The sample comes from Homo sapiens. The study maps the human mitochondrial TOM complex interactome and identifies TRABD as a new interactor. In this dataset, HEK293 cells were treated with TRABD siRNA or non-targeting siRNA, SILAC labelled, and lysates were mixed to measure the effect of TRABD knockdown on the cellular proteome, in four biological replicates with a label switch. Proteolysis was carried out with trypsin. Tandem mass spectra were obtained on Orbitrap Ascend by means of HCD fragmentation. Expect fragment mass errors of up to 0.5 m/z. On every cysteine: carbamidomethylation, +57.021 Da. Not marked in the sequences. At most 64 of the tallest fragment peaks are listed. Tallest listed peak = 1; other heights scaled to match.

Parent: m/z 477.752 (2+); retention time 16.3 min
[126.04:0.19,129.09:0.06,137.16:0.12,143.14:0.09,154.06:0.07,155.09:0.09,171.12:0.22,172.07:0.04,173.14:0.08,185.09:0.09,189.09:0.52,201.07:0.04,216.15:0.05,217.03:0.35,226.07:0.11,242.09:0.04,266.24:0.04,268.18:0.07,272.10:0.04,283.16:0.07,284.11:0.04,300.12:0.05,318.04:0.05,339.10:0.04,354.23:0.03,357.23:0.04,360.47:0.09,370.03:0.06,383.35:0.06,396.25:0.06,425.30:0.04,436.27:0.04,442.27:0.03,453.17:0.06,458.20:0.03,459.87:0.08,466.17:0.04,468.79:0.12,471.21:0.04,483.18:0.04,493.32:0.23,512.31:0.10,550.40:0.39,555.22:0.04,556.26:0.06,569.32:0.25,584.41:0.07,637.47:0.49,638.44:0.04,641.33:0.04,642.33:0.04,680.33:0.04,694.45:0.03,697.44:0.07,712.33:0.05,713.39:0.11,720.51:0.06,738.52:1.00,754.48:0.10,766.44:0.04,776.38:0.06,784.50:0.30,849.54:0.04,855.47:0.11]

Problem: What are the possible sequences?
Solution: SETSGPQIK(+8) [0.99]

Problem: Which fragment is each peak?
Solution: 137.16: y1-18, 155.09: y1, 189.09: a2, 217.03: b2, 268.18: y2, 300.12: b3-18, 318.04: b3, 396.25: y3, 468.79: precursor-18^2+, 493.32: y4, 550.40: y5, 637.47: y6, 638.44: y6 isotope, 720.51: y7-18, 738.52: y7, 849.54: y8-18

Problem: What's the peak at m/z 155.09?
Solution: The peak at m/z 155.09 is assigned to y1, which represents the last residue (K), charge 1+.

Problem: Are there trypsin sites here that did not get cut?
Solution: Zero missed sites.

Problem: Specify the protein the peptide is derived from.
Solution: Nuclear migration protein nudC (NUDC, Q9Y266), residues 97 to 105.